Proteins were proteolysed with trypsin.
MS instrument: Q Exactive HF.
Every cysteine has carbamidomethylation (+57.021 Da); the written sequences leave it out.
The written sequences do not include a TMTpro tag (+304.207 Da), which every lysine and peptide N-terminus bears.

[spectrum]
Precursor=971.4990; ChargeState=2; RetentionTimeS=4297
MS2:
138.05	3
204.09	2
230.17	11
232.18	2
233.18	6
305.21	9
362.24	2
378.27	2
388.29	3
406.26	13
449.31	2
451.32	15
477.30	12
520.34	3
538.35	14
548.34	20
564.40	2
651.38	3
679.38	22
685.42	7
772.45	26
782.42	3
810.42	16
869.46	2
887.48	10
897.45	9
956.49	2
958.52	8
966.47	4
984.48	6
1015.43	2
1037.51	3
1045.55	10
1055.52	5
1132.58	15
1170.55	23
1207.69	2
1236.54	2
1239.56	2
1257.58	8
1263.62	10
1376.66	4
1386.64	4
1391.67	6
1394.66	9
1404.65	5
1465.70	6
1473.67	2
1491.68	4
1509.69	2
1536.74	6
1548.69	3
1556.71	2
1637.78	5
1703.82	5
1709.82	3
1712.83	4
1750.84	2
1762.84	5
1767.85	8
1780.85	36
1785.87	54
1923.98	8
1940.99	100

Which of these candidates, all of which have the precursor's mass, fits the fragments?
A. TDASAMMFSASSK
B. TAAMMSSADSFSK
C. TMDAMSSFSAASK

Best fit: B

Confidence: high
Peaks accounted for: tag ion 305.21, a1+ 378.27, b1+ 406.26, a2+ 449.31, y1+ 451.32, b2+ 477.30, a3+ 520.34, y2+ 538.35, b3+ 548.34, a4+ 651.38, b4+ 679.38, y3+ 685.42, y4+ 772.45, a5+ 782.42, b5+ 810.42, a6+ 869.46, y5+ 887.48, b6+ 897.45, a7+ 956.49, y6+ 958.52, b7-H2O+ 966.47, b7+ 984.48, b8-H2O+ 1037.51, y7+ 1045.55, b8+ 1055.52, y8+ 1132.58, b9+ 1170.55, b10-H2O+ 1239.56, b10+ 1257.58, y9+ 1263.62, y10-H2O+ 1376.66, b11-H2O+ 1386.64, y10+ 1394.66, b11+ 1404.65, y11+ 1465.70, b12-H2O+ 1473.67, b12+ 1491.68, y12+ 1536.74